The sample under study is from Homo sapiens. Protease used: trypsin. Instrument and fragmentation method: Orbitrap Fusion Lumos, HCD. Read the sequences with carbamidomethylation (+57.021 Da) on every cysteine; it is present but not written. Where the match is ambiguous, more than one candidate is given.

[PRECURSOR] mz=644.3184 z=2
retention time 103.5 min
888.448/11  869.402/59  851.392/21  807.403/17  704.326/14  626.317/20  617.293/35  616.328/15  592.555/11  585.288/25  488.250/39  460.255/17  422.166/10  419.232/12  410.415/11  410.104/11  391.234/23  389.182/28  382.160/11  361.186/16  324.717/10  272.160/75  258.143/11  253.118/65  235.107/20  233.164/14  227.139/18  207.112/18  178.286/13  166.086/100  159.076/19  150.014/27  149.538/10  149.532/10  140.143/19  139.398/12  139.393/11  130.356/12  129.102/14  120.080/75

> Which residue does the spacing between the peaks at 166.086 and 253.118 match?
Delta = 87.032; match: serine (S) (residue mass 87.032).

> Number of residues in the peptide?
12 residues.

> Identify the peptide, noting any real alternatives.
TGLFPGSFVESF
ID confidence: secure, 99%

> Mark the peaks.
166.086 y1, 272.160 b3, 120.080 F immonium, 253.118 y2, 869.402 y8, 488.250 internal PGSFV, 617.293 internal PGSFVE, 389.182 internal FPGS, 391.234 a4, 851.392 y8-H2O, 235.107 y2-H2O, 159.076 b2, 807.403 b8, 419.232 b4, 382.160 y3